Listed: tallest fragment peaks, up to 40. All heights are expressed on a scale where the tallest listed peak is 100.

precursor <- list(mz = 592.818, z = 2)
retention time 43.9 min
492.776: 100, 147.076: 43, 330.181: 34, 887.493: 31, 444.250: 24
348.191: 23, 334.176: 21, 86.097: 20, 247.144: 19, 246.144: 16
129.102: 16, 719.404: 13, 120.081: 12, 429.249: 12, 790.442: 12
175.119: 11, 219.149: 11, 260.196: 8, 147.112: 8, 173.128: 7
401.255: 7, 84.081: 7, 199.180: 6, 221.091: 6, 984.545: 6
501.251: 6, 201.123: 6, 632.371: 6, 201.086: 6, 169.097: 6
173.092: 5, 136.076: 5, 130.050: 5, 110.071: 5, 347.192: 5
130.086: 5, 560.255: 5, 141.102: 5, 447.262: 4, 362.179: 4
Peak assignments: y1 175.12; y6 632.37; y7 719.40; y8 790.44; y9 887.49; y9^2 444.25; y10 984.55; y10^2 492.78; b2 201.09; a2 173.09; internal-AP-CO 141.10; internal-AP 169.10; internal-TV-CO 173.13; internal-TV 201.12; immonium L/I 86.10
Best hit: EAPPASTVSGIR 99%
Modified residues: none
Formula: C50H85N15O18
Monoisotopic mass: 1183.6197 Da
From protein: Oxidation resistance protein 1 (Oxr1, Q4KMM3)

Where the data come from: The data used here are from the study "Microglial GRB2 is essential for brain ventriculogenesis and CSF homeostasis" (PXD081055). Organism(s): Mus musculus. The sample was digested using trypsin. Fragmentation: HCD; instrument: Q Exactive Plus.